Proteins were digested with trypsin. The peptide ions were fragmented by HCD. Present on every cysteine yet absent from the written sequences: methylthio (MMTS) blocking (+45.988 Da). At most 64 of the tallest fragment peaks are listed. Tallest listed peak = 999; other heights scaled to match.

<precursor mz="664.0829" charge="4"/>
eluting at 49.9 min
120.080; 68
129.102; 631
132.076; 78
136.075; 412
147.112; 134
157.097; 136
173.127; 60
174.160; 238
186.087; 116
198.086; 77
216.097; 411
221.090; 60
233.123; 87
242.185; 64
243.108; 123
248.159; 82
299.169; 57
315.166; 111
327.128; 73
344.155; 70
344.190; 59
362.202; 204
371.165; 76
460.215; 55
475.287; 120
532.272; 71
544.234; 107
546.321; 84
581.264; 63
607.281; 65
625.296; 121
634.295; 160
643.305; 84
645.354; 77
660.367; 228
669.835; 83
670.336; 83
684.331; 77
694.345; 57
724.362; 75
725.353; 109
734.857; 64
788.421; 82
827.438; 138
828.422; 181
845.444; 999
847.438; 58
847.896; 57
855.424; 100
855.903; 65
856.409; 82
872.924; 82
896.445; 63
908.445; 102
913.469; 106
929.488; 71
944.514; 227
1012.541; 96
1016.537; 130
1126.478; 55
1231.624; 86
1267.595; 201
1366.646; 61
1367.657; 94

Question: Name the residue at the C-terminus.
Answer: Lysine, symbol K.

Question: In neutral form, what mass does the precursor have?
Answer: 2652.302 Da, found by subtracting 1.00728 from the m/z and multiplying the difference by 4.

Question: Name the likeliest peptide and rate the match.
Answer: VGYGTFVKN[Deamidated]GADGVTNQVGQNALNTK (confidence 0.90)

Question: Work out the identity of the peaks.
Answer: immonium F (120.080), a2 (129.102), immonium Y (136.075), y1 (147.112), b2 (157.097), int. GQ (186.087), int. TN-H2O (198.086), int. TN (216.097), int. GY (221.090), int. NQ (243.108), y2 (248.159), int. NAL (299.169), int. VTN (315.166), int. TNQ (344.155), y3-H2O (344.190), y3 (362.202), int. GQNA (371.165), b5-H2O (460.215), y4 (475.287), y5 (546.321), b6-H2O (607.281), b6 (625.296), b13++ (634.295), y6 (660.367), b7 (724.362), b15-H2O++ (725.353), y7 (788.421), y8-H2O (827.438), y8-NH3 (828.422), y8 (845.444), y9 (944.514), b13 (1267.595), b14 (1366.646), b14 iso1 (1367.657)